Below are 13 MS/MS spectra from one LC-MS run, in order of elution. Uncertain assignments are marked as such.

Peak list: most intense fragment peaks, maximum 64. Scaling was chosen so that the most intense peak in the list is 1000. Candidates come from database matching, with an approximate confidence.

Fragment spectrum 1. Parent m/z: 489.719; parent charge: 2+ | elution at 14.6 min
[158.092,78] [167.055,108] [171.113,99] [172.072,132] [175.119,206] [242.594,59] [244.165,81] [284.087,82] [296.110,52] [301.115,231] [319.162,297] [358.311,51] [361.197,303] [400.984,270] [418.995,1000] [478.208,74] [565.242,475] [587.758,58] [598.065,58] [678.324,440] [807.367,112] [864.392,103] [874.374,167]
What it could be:
1) NGEISC(+57.02)E(+14.02)R (90%)
Theoretical neutral mass: 977.4236 Da; Protein match: Small ribosomal subunit biogenesis GTPase RsgA (rsgA, O66555); Order not fixed by the main ion series: C6-E7
Fragment matches: 158.092 = y1-17, 172.072 = b2, 175.119 = y1, 284.087 = b3-17, 301.115 = b3, 478.208 = y3, 565.242 = y4, 678.324 = y5, 807.367 = y6, 864.392 = y7

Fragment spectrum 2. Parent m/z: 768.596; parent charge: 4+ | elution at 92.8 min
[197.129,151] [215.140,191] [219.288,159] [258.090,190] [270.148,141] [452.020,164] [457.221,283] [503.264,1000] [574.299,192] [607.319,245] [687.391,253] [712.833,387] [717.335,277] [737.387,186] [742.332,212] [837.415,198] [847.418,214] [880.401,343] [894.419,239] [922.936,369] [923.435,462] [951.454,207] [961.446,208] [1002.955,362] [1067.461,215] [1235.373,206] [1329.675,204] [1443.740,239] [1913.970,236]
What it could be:
1) KAPC(+57.02)PYYGEC(+57.02)GGC(+57.02)QIQHLNYEEQLR selected as M+1 (90%)
Theoretical neutral mass: 3069.3531 Da; Protein match: Uncharacterized RNA methyltransferase aq_257 (aq_257, O66617); Order not fixed by the main ion series: K1-C4, P5-Y6, G12-I15, Q16-L18, Y20-R25
Fragment matches: 457.221 = b4, 717.335 = b6, 837.415 = y6, 880.401 = b7, 894.419 = y14^2+, 922.936 = y15^2+, 923.435 = y15^2+ M+1, 951.454 = y7, 1002.955 = y16^2+, 1067.461 = y17^2+, 1329.675 = y10

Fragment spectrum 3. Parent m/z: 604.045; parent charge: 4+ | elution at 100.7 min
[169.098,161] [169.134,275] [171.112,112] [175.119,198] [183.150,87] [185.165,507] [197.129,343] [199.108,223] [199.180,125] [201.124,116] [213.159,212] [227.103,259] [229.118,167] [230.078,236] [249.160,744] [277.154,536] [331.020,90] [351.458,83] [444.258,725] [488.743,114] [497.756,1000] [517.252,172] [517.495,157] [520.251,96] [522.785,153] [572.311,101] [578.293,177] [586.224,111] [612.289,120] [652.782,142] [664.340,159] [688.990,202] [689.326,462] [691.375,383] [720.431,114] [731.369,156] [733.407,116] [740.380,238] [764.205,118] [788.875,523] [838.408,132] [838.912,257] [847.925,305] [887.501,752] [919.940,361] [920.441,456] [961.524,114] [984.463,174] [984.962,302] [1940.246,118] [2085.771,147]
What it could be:
1) YLAPEYVGEEHYEVAMEVKR selected as M+1 (90%)
Theoretical neutral mass: 2411.1467 Da; Protein match: ATP synthase subunit beta (atpD, O67828); Order not fixed by the main ion series: Y1-L2, G8-Y12, E13-V14, A15-K19
Fragment matches: 175.119 = y1, 249.160 = a2, 277.154 = b2, 688.990 = y17^3+, 689.326 = y17^3+ M+1, 733.407 = y6, 788.875 = y13^2+, 838.408 = y14^2+, 838.912 = y14^2+ M+1, 919.940 = y15^2+, 920.441 = y15^2+ M+1, 961.524 = y8, 984.463 = y16^2+, 984.962 = y16^2+ M+1

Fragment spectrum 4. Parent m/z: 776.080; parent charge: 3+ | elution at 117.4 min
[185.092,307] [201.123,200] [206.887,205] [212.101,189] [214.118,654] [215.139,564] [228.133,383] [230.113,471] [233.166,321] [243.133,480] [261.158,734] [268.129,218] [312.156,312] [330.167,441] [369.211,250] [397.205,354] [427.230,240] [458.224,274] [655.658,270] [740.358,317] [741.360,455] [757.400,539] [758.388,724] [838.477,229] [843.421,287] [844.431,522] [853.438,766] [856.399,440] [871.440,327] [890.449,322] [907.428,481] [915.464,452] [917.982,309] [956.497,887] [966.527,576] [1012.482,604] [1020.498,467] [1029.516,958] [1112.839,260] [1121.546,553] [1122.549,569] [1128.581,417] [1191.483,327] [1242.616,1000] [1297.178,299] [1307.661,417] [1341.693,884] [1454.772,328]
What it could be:
1) QTALSGAELIVNVNASPYHVNK selected as M+1 (99%)
Theoretical neutral mass: 2324.2125 Da; Protein match: Glutamine-dependent NAD(+) synthetase (nadE, O67091); Order not fixed by the main ion series: Q1-T2, A3-L4, S5-L9, P17-V20, N21-K22
Fragment matches: 185.092 = internal-SP, 201.123 = internal-LS, 212.101 = b2-18, 214.118 = internal-VN, 215.139 = internal-EL-28, 230.113 = b2, 243.133 = internal-EL, 261.158 = y2, 397.205 = b4-17, 427.230 = internal-VNVN, 740.358 = b8-18, 741.360 = b8-18 M+1, 757.400 = y6, 844.431 = y7, 853.438 = b9-18, 871.440 = b9, 915.464 = y8, 956.497 = y18^2+, 966.527 = b10-18, 1012.482 = y9-17, 1029.516 = y9, 1128.581 = y10, 1242.616 = y11, 1341.693 = y12, 1454.772 = y13

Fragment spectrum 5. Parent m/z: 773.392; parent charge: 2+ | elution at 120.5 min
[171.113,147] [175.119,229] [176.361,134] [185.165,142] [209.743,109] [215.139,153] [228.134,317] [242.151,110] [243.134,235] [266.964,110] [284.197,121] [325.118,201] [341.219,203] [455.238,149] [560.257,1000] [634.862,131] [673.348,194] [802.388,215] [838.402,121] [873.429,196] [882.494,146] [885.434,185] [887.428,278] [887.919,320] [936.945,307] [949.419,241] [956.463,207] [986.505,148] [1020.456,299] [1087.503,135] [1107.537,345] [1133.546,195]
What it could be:
1) AVLELAM(+15.99)EIPNC(+71.04)R (70%)
Fragment matches: 171.113 = b2, 175.119 = y1, 215.139 = internal-LE-28, 243.134 = internal-LE, 284.197 = b3, 560.257 = y4, 673.348 = y5, 802.388 = y6, 873.429 = b8, 949.419 = y7, 956.463 = y8-64, 986.505 = b9, 1020.456 = y8, 1133.546 = y9

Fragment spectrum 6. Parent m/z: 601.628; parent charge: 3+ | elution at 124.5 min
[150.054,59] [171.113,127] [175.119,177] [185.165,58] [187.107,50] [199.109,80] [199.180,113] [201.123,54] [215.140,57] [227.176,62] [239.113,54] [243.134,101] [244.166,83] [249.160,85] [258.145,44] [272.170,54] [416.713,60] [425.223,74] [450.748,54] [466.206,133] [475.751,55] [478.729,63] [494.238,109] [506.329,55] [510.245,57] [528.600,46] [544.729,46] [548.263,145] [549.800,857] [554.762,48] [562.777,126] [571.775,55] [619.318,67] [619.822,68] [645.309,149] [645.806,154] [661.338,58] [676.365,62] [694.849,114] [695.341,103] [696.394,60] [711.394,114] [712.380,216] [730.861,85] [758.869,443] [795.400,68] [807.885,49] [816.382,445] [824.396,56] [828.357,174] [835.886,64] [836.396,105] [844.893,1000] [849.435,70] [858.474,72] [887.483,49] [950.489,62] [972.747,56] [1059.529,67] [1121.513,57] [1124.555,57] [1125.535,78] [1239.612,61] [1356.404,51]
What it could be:
1) LGN(+0.98)GAVFWGREEFYR selected as M+1 (90%)
Theoretical neutral mass: 1800.8584 Da; Protein match: Enolase (eno, O66778); Order not fixed by the main ion series: G4-A5, G9-R10, E11-Y14
Fragment matches: 171.113 = b2, 175.119 = y1, 258.145 = a3, 478.729 = y7^2+, 562.777 = y8-18^2+, 571.775 = y8^2+, 645.309 = y9^2+, 645.806 = y9^2+ M+1, 694.849 = y10^2+, 758.869 = y12^2+, 807.885 = y13-17^2+, 816.382 = y13^2+, 835.886 = y14-18^2+, 836.396 = y14-17^2+, 844.893 = y14^2+, 1059.529 = b10

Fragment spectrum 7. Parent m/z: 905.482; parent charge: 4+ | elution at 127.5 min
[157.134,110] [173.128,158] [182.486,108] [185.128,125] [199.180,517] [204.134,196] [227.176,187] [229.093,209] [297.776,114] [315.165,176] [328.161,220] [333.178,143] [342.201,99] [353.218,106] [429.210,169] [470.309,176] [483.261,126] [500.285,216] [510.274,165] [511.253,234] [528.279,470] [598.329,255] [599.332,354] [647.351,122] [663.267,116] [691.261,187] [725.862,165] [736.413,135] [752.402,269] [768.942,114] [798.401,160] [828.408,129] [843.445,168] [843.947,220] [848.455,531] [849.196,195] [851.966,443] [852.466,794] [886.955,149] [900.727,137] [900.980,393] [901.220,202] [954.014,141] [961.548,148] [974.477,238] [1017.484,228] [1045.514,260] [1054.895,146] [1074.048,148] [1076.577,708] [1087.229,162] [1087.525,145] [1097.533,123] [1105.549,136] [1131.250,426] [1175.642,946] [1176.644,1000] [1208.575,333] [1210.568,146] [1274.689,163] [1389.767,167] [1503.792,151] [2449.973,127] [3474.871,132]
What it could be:
1) LLDNGELKPLSVKEGDVVLFNKYAGNEVEIEGK selected as M+2 (80%)
2) LLDN(+0.98)GELKPLSVKEGDVVLFNKYAGNEVEIEGK selected as M+1 (5%)
Protein match: Co-chaperonin GroES (groES, O67942)
Fragment matches, taking the likeliest candidate: 199.180 = a2, 204.134 = y2, 227.176 = b2, 315.165 = y3-18, 333.178 = y3, 342.201 = b3, 725.862 = y13^2+, 768.942 = b14^2+, 900.727 = precursor-17^4+, 900.980 = precursor-17^4+ M+1, 954.014 = b18^2+, 974.477 = y9, 1045.514 = y10, 1105.549 = y20^2+, 1208.575 = y11

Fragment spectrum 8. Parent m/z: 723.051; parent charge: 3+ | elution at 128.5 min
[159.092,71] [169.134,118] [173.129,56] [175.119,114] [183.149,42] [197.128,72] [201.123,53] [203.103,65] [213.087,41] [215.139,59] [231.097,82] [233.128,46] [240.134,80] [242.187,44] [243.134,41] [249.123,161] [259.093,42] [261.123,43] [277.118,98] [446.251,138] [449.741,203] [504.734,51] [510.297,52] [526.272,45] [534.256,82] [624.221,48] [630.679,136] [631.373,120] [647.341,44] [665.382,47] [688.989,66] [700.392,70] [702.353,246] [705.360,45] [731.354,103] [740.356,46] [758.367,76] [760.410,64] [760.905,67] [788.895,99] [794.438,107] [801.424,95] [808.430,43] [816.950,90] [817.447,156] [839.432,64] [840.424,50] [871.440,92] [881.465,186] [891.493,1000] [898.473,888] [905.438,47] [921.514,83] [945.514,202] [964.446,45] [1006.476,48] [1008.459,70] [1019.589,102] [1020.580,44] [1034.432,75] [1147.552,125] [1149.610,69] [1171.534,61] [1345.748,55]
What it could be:
1) FEKEIEEELKPYTEILR selected as M+1 (99%)
Theoretical neutral mass: 2165.1256 Da; Protein match: Uncharacterized protein (aq_1562, O67510); Order not fixed by the main ion series: F1-E2, E6-L9, T13-L16
Fragment matches: 175.119 = y1, 203.103 = internal-TE-28, 213.087 = internal-TE-18, 215.139 = internal-EI-28, 231.097 = internal-TE, 233.128 = internal-PY-28, 242.187 = internal-LK, 243.134 = internal-EI, 249.123 = a2, 259.093 = internal-EE, 261.123 = internal-PY, 277.118 = b2, 446.251 = y7^2+, 510.297 = y8^2+, 534.256 = b4, 630.679 = y15^3+, 631.373 = y5, 647.341 = b5, 758.367 = b6-18, 760.410 = y12^2+, 760.905 = y12^2+ M+1, 794.438 = y6, 808.430 = y13-17^2+, 816.950 = y13^2+, 817.447 = y13^2+ M+1, 881.465 = y14^2+, 891.493 = y7, 945.514 = y15^2+, 1019.589 = y8, 1147.552 = b9

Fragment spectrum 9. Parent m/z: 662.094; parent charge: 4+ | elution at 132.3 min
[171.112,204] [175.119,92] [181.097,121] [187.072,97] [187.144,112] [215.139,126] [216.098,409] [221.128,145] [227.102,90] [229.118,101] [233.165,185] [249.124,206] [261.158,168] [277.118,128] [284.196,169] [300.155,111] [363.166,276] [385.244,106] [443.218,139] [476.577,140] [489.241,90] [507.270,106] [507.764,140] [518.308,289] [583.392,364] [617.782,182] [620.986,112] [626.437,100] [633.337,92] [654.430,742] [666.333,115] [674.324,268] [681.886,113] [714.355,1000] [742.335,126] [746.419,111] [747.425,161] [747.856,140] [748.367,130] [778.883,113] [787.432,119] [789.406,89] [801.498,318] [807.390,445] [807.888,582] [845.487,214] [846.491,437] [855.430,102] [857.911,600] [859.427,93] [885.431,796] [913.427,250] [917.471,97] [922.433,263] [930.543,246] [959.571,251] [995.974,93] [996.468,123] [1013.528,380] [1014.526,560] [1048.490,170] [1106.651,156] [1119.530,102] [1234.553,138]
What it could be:
1) RLLTVAFETGEPYIFFRDEANR selected as M+1 (90%)
Theoretical neutral mass: 2643.3445 Da; Protein match: Ribonucleoside-diphosphate reductase subunit alpha (nrdA, O66503); Order not fixed by the main ion series: R1-V5, P12-D18, E19-N21
Fragment matches: 175.119 = y1, 385.244 = internal-LTVA, 476.577 = y11^3+, 489.241 = y4, 583.392 = b5, 626.437 = a6, 654.430 = b6, 714.355 = y11^2+, 778.883 = y12^2+, 801.498 = b7, 807.390 = y13^2+, 807.888 = y13^2+ M+1, 857.911 = y14^2+, 913.427 = y15-18^2+, 922.433 = y15^2+, 930.543 = b8, 995.974 = y16^2+, 996.468 = y16^2+ M+1

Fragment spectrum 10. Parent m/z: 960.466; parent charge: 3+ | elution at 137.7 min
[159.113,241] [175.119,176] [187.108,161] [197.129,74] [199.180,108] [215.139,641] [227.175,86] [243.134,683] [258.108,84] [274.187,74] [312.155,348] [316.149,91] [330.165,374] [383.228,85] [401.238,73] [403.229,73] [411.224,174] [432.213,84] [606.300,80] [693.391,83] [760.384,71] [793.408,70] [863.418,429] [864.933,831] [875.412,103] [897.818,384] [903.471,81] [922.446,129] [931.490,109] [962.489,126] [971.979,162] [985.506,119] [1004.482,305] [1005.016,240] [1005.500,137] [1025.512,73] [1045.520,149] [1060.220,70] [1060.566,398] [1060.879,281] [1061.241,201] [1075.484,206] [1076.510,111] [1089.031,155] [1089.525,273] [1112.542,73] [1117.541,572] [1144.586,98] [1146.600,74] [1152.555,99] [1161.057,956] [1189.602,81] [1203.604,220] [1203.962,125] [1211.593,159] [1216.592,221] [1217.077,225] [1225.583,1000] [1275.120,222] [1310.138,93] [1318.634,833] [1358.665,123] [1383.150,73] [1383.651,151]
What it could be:
1) LESVESGSFVDVRDFPEYEEYILR selected as M+1 (99%)
Theoretical neutral mass: 2877.3709 Da; Protein match: Alcohol dehydrogenase (adh2, O67285); Order not fixed by the main ion series: V12-D14, P16-E17, Y18-E19, E20-L23
Fragment matches: 159.113 = internal-SV-28, 175.119 = y1, 187.108 = internal-SV, 199.180 = internal-IL-28, 215.139 = a2, 227.175 = internal-IL, 243.134 = b2, 312.155 = b3-18, 316.149 = internal-ESV, 330.165 = b3, 411.224 = b4-18, 606.300 = y9^2+, 693.391 = y5, 864.933 = y13^2+, 922.446 = y14^2+, 971.979 = y15^2+, 985.506 = y7, 1045.520 = y16^2+, 1089.031 = y17^2+, 1089.525 = y17^2+ M+1, 1117.541 = y18^2+, 1161.057 = y19^2+, 1211.593 = y9, 1225.583 = y20^2+, 1275.120 = y21^2+, 1318.634 = y22^2+, 1358.665 = y10, 1383.150 = y23^2+, 1383.651 = y23^2+ M+1

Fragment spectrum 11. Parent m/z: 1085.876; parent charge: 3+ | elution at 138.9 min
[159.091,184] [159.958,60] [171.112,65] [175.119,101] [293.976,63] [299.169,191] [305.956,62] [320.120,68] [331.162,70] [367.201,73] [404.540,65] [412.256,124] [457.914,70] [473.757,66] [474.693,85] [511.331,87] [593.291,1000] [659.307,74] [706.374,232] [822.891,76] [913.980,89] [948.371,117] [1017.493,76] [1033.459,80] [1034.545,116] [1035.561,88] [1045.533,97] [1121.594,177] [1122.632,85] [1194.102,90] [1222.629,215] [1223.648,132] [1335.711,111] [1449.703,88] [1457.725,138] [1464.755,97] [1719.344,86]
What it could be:
1) VAQLVEN(+0.98)SEKGSDVWFELTSSQLLPEGYK selected as M+1 (90%)
Theoretical neutral mass: 3253.6031 Da; Protein match: Isoleucine--tRNA ligase (ileS, O66651); Order not fixed by the main ion series: V1-A2, E6-V14, W15-F16, S21-L23, P25-E26, G27-K29
Fragment matches: 159.091 = immonium W, 171.112 = b2, 299.169 = b3, 367.201 = y3, 412.256 = b4, 511.331 = b5, 593.291 = y5, 706.374 = y6, 1034.545 = y9, 1121.594 = y10, 1222.629 = y11, 1335.711 = y12, 1457.725 = b14, 1464.755 = y13

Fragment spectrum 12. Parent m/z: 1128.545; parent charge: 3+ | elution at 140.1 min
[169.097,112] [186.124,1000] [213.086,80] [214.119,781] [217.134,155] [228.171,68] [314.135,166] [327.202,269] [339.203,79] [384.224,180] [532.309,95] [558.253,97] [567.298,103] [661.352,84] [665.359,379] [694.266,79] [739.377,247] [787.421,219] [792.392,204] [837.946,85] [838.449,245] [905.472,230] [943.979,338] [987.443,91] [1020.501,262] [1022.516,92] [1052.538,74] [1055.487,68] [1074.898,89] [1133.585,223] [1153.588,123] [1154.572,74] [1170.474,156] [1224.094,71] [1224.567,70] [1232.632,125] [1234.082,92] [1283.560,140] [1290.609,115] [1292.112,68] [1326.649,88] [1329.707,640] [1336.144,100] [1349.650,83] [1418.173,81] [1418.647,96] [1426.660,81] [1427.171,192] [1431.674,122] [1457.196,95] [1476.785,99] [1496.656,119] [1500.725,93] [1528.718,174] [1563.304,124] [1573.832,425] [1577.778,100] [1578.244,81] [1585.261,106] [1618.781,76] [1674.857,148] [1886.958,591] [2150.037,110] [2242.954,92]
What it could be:
1) NVLGFSNANSTEFDPDTPFPVIDIMEEQKK selected as M+1 (99%)
Theoretical neutral mass: 3381.6075 Da; Protein match: CTP synthase (pyrG, O67353); Order not fixed by the main ion series: N1-V2, S6-A8, N9-D14, P15-D16, P20-V21, E27-K29
Fragment matches: 186.124 = a2, 213.086 = internal-DP, 214.119 = b2, 314.135 = internal-PDT, 327.202 = b3, 384.224 = b4, 532.309 = y4, 558.253 = internal-PDTPF, 567.298 = y9^2+, 661.352 = y5, 665.359 = y11^2+, 787.421 = y13^2+, 792.392 = y6, 837.946 = y14^2+, 838.449 = y14^2+ M+1, 905.472 = y7, 943.979 = y16^2+, 987.443 = b10-17, 1020.501 = y8, 1133.585 = y9, 1224.567 = y21-18^2+, 1290.609 = y22^2+, 1329.707 = y11, 1418.173 = y25-17^2+, 1426.660 = y25^2+, 1427.171 = y25^2+ M+1, 1476.785 = y12, 1496.656 = b14, 1528.718 = y27^2+, 1573.832 = y13, 1585.261 = y28^2+, 1618.781 = b29^2+, 1674.857 = y14, 1886.958 = y16

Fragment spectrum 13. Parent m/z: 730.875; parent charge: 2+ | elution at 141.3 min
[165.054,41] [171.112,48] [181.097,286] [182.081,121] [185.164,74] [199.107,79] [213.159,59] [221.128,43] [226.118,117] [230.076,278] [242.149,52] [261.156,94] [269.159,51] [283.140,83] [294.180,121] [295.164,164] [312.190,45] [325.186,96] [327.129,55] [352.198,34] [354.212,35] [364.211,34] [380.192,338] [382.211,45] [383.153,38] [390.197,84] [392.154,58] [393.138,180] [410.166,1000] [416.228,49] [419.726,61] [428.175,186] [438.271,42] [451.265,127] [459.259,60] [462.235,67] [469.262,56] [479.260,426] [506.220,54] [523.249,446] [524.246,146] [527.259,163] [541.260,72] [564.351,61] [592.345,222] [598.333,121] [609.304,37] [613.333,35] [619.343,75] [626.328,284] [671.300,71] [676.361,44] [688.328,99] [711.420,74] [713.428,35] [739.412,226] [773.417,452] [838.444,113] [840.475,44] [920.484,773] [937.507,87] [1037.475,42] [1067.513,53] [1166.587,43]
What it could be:
1) DNPTIFPGPQVLY (99%)
Theoretical neutral mass: 1459.7347 Da; Protein match: Carbon monoxide dehydrogenase (aq_1192, O67252); Order not fixed by the main ion series: D1-N2, P9-Q10
Fragment matches: 171.112 = internal-PT-28, 181.097 = internal-PT-18, 182.081 = y1, 185.164 = internal-VL-28, 199.107 = internal-PT, 213.159 = internal-VL, 226.118 = internal-PQ, 230.076 = b2, 283.140 = internal-GPQ, 294.180 = internal-PTI-18, 295.164 = y2, 312.190 = internal-PTI, 325.186 = internal-PQV, 327.129 = b3, 380.192 = internal-PGPQ, 410.166 = b4-18, 428.175 = b4, 438.271 = internal-PQVL, 459.259 = internal-PTIF, 479.260 = internal-PGPQV, 523.249 = b5-18, 541.260 = b5, 592.345 = internal-PGPQVL, 613.333 = internal-PTIFPG, 619.343 = y5, 671.300 = b6-17, 676.361 = y6, 688.328 = b6, 773.417 = y7, 920.484 = y8, 1067.513 = b10, 1166.587 = b11

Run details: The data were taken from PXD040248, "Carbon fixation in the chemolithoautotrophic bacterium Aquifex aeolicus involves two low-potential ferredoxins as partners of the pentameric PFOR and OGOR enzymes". Sample origin: Aquifex aeolicus. Sample details: strain: VF5; material: cells; medium: SME mineral medium with H2/CO2 and thiosulfate; time: late exponential phase; extract: soluble fraction. Peptides were produced with trypsin as the protease. The peptide ions were fragmented by HCD; the mass spectrometer was Q Exactive.